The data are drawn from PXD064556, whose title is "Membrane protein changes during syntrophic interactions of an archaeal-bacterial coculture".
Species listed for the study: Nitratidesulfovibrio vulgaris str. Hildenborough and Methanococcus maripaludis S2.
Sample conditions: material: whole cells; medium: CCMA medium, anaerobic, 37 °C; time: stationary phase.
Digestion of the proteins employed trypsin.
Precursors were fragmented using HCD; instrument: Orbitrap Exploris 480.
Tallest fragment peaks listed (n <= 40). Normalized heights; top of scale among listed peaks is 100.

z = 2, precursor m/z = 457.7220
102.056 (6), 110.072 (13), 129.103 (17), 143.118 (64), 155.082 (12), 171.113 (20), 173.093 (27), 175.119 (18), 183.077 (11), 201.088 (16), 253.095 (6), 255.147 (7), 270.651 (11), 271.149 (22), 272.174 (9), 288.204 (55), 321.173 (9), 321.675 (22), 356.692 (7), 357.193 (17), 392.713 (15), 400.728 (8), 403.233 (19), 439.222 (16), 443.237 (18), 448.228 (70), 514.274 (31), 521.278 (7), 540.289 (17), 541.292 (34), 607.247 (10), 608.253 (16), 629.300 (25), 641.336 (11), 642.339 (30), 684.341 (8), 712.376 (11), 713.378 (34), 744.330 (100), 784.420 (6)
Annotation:
175.119,y1 +R
272.174,y2 +P
443.237,y4 +GN
514.274,y5 +A
629.300,y6 +D
744.330,y7 +D
171.113,b2 +AV
255.147,y2-NH3
143.118,a2
Putative peptide: AVDDAGNPR (prob. 99%)
Error: +4.5 ppm | Share of listed intensity explained: 34% | Bond coverage: 6 of 8 | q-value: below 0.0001 | Protein match: Hydrogenase expression/formation protein HypD (hypD, Q72F89)
Probably mixed in: EAATHDLR (2+), giving b2 201.088, y2 288.204, y3 403.233, y4 540.289, y5 641.336, y6 712.376